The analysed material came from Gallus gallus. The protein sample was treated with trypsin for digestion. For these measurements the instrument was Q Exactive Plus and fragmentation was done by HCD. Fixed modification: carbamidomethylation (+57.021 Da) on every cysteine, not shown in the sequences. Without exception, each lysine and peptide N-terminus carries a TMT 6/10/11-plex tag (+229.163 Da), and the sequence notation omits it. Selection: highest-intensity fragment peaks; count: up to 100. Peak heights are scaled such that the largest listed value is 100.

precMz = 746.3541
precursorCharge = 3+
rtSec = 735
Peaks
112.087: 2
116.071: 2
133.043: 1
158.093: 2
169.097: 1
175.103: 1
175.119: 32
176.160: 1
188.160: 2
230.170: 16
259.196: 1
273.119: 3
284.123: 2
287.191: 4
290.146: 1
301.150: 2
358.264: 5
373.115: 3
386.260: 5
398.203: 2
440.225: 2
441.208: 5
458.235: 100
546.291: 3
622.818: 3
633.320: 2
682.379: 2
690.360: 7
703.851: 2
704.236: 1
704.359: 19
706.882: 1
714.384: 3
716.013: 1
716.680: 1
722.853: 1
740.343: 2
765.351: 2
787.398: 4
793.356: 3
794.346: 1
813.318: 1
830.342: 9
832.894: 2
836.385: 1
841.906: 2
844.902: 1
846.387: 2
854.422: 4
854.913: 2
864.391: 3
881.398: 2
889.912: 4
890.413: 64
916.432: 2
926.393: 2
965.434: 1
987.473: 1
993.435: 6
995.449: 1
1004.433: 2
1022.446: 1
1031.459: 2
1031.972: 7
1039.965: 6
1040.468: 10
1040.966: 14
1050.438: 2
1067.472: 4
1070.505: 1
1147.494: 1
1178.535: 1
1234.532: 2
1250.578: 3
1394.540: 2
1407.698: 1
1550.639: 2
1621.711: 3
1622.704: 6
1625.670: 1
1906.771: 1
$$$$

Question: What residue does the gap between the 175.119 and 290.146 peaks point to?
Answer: The peaks are 115.027 apart, matching aspartate (D) with residue mass 115.027.

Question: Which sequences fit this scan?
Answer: GVCSCAEGKPCDPADR (high)

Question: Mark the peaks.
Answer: imm R-NH3 at 112.09 | imm C(cam) at 133.04 | y1-NH3 at 158.09 | int PA at 169.10 | y1 at 175.12 | cleaved tag at 230.17 | a1 at 259.20 | y2-NH3 at 273.12 | int DPA at 284.12 | b1 at 287.19 | y2 at 290.15 | a2 at 358.26 | int PCD at 373.12 | b2 at 386.26 | y4-H2O at 440.23 | y4-NH3 at 441.21 | y4 at 458.24 | b3 at 546.29 | y9 2+ at 622.82 | b4 at 633.32 | b9 2+ at 704.36 | y11 2+ at 722.85 | p-H2O 3+ at 740.34 | b5 at 793.36 | y7-NH3 at 813.32 | y7 at 830.34 | b11 2+ at 832.89 | y13 2+ at 846.39 | b6 at 864.39 | b12 2+ at 890.41 | y14 2+ at 926.39 | a7 at 965.43 | b7 at 993.44 | b15 2+ at 1031.97 | b9 at 1407.70

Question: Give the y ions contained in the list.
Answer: y1, y2, y4, y7, y9, y11, y13 and y14.

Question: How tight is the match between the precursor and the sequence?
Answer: Compared with the calculated m/z (746.3553), the error amounts to -1.6 ppm.